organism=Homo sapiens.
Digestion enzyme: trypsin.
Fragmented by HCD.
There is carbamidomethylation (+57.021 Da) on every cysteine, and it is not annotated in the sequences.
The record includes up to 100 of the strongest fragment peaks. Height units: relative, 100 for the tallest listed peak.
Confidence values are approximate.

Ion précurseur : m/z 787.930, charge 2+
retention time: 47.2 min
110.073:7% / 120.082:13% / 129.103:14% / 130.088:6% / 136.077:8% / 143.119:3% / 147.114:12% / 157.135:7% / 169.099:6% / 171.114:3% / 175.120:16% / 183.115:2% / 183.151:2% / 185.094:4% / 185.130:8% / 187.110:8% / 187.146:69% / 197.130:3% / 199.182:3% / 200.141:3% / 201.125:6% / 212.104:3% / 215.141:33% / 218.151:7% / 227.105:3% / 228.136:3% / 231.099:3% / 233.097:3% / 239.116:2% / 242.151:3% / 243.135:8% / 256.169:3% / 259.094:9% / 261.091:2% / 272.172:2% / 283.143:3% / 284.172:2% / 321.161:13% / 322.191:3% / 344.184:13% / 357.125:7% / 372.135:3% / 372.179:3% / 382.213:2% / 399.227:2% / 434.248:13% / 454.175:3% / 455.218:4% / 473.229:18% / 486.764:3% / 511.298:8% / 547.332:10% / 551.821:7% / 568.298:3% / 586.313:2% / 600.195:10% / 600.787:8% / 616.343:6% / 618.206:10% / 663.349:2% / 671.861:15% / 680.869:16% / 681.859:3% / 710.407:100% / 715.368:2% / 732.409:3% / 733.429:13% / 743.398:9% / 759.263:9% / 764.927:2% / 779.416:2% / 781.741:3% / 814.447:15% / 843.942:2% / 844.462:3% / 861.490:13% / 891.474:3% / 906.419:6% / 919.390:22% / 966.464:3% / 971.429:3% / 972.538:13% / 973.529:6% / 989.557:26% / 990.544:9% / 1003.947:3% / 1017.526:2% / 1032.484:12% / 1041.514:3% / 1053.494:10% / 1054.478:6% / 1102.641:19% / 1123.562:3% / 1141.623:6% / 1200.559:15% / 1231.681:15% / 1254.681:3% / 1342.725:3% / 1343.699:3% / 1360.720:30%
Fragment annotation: 129.103 [y1-H2O], 130.088 [y1-NH3], 147.114 [y1], 187.146 [a2], 197.130 [b2-H2O], 200.141 [y2-H2O], 201.125 [y2-NH3], 215.141 [b2], 218.151 [y2], 344.184 [b3], 372.179 [int IEE], 455.218 [b4-H2O], 473.229 [b4], 486.764 [y8-NH3++], 551.821 [y9++], 568.298 [b5-H2O], 586.313 [b5], 616.343 [y10++], 671.861 [y11-H2O++], 680.869 [y11++], 779.416 [prec-NH3++], 844.462 [y7-NH3], 861.490 [y7], 972.538 [y8-NH3], 989.557 [y8], 1102.641 [y9], 1231.681 [y10], 1342.725 [y11-H2O], 1343.699 [y11-NH3], 1360.720 [y11]
Possible identities:
- TIEELQQ[Deamidated]KILCAK 98%
Calculated monoisotopic mass: 1573.8385 Da | Intensity explained: 42% | Protein match: Keratin, type I cuticular Ha4 (KRT34, O76011) | Location: 109-121 | Residues whose order the peaks leave open: T1-I2, Q7-C11